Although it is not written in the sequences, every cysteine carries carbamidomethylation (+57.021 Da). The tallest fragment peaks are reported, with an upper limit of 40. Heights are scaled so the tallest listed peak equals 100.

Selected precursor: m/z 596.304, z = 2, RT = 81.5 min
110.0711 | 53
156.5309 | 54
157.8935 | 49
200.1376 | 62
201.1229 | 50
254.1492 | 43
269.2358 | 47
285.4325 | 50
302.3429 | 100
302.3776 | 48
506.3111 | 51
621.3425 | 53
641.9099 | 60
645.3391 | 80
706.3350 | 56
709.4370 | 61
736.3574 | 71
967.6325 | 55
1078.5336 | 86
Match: INDIDDAFLR
Confidence in the match: probable, 90%
PTMs: none
Calculated monoisotopic mass: 1190.5932 Da
Share of listed intensity explained: 29%
Cleavages seen: 4 of 9
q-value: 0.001
From protein: Outer mitochondrial transmembrane helix translocase (MSP1, P28737)
Neutral mass: 1190.593 Da
Order not shown by the fragments: N2-I4, A7-R10
Assigned peaks: 200.1376 -> a2 | 506.3111 -> y4 | 621.3425 -> y5 | 736.3574 -> y6 | 1078.5336 -> y9

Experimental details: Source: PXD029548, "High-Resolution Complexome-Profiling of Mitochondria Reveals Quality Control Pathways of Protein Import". Species: Saccharomyces cerevisiae. The sample: material: isolated mitochondria; extract: digitonin-solubilised protein complexes, blue native gel slice; fraction: gel slice 113. For digestion, trypsin was used. MS used: Orbitrap Exploris 480.